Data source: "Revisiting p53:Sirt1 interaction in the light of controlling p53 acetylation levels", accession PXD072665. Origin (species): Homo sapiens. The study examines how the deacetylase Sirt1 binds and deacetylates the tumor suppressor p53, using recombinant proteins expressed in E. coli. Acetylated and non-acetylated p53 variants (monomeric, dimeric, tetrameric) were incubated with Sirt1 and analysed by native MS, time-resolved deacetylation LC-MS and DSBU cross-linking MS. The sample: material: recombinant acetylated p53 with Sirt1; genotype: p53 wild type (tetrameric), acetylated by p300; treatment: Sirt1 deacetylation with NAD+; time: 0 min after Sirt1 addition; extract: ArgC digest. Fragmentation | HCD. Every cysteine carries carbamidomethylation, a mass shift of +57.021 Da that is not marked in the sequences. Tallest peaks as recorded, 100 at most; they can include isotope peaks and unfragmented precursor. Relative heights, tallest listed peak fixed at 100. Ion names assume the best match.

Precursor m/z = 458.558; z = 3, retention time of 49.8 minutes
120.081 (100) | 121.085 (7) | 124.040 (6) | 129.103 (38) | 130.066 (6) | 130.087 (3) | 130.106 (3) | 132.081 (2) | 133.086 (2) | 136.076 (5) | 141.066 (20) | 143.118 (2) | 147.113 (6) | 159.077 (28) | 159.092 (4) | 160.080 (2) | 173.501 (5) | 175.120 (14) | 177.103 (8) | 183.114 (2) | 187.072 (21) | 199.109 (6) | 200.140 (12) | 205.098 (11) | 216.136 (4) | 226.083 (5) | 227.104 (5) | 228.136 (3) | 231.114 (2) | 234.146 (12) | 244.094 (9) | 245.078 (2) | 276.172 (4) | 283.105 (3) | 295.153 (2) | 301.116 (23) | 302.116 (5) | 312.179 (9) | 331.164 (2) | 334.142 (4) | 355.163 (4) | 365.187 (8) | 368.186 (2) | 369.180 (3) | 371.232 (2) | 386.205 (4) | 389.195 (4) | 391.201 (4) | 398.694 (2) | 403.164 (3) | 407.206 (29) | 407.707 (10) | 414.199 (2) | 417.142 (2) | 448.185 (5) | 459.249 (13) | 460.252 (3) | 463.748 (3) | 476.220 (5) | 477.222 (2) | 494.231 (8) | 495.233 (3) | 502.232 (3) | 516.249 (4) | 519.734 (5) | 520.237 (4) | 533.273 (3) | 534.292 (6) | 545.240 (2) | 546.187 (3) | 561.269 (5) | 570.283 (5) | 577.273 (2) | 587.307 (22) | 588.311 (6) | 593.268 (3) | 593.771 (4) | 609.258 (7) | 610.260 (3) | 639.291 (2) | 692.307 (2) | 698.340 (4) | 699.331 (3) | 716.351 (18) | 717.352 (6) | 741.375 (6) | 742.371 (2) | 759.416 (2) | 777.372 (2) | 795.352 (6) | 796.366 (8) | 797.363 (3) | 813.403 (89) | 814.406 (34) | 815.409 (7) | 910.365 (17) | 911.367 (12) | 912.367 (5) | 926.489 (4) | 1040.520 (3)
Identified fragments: y1 +R = 175.120; y2 +H = 312.179; y4 +QF = 587.307; y5 +E = 716.351; y6 +P = 813.403; y6++ = 407.206; y7 +L = 926.489; y7++ = 463.748; b2 +FG = 205.098; b3 +E = 334.142; b4 +N = 448.185; b5 +L = 561.269; y2-NH3 = 295.153; y4-NH3 = 570.283; y5-H2O = 698.340; y5-NH3 = 699.331; y6-NH3++ = 398.694; a2 = 177.103; a5 = 533.273; int GE-CO = 159.077; int GE = 187.072; int PE-CO = 199.109; int NL-CO = 200.140; int EN-H2O = 226.083; int PE = 227.104; int NL = 228.136; int EN = 244.094; int GEN-H2O = 283.105; int GEN = 301.116; int PEQ = 355.163; int GENL = 414.199; int PEQF = 502.232; int PEQFH = 639.291; Imm-F = 120.081; Imm-F isotope = 121.085; int GE-CO isotope = 160.080; int GEN isotope = 302.116; y6++ isotope = 407.707; y4 isotope = 588.311; y5 isotope = 717.352; y6 isotope = 814.406; y6 2nd isotope = 815.409
Possible identities:
1. FGENLPEQFHR (confidence 0.99)
Chemical formula: C62H88N18O18
Monoisotopic mass: 1372.6524 Da
Explained intensity: 64%
Cleavages seen: 8 of 10
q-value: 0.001
Species: Homo sapiens
Cleavage: one end was not made by the enzyme